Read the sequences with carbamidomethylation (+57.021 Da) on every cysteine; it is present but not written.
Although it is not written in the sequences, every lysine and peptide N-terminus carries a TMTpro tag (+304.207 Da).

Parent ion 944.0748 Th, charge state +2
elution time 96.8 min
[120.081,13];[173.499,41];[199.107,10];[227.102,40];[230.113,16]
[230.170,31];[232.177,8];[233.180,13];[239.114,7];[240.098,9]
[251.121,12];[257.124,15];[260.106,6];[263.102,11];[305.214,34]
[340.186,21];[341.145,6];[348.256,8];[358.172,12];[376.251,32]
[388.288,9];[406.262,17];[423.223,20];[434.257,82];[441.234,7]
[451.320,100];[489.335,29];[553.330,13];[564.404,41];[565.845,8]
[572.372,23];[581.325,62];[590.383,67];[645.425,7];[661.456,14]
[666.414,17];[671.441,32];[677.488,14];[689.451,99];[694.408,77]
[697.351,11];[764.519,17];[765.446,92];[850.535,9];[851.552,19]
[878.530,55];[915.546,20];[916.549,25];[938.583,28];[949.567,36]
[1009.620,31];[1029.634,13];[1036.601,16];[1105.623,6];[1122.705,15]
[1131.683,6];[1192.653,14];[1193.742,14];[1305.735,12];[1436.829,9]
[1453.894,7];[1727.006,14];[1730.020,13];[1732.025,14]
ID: EFLALASSSLLK
Certainty: 0.99
Bonds covered: 11 of 11
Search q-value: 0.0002
Taxon: Rattus norvegicus
Observed mass: 1886.135 Da
Ion assignments:
mz,ion
120.081,F immonium
305.214,whole tag
406.262,a1
434.257,b1
451.320,y1
553.330,a2
564.404,y2
581.325,b2
666.414,a3
677.488,y3
694.408,b3
764.519,y4
765.446,b4
850.535,a5
851.552,y5
878.530,b5
938.583,y6
949.567,b6
1009.620,y7
1036.601,b7
1105.623,b8-H2O
1122.705,y8
1192.653,b9-H2O
1193.742,y9
1305.735,b10-H2O
1436.829,b11
1453.894,y11

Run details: The analysed material came from Rattus norvegicus. For digestion, trypsin was used. Recorded with HCD fragmentation (instrument: Orbitrap Fusion).